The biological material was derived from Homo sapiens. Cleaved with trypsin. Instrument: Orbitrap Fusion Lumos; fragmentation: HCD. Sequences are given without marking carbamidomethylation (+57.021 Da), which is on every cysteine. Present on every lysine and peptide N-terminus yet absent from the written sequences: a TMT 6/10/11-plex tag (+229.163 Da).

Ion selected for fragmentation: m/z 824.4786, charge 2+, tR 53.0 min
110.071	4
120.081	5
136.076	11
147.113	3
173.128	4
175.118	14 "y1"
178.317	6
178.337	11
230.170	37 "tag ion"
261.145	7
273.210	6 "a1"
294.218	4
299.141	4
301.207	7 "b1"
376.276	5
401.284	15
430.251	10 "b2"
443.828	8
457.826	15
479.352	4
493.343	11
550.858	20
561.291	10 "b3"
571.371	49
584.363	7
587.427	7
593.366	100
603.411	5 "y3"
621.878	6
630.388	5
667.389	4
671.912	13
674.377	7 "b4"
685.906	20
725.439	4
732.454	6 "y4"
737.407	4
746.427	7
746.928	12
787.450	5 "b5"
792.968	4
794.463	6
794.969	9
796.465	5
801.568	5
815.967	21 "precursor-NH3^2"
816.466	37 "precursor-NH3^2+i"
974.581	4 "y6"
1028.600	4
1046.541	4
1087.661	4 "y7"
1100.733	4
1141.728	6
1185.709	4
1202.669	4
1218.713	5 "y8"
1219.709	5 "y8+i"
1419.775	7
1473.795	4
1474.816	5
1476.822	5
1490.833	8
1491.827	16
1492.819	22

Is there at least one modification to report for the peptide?
No modifications to list.

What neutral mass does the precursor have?
1646.943 Da, i.e. (m/z − 1.00728) × 2.

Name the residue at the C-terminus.
R (arginine).

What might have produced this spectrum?
AEMLLEEAKR
Reliability: 99%
Also possible: none

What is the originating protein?
Laminin subunit beta-1 (LAMB1, P07942), residues 1571 to 1580.

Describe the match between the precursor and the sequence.
The computed m/z is 824.4788; the error is therefore -0.3 ppm.

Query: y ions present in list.
y1, y3, y4, y6, y7 and y8.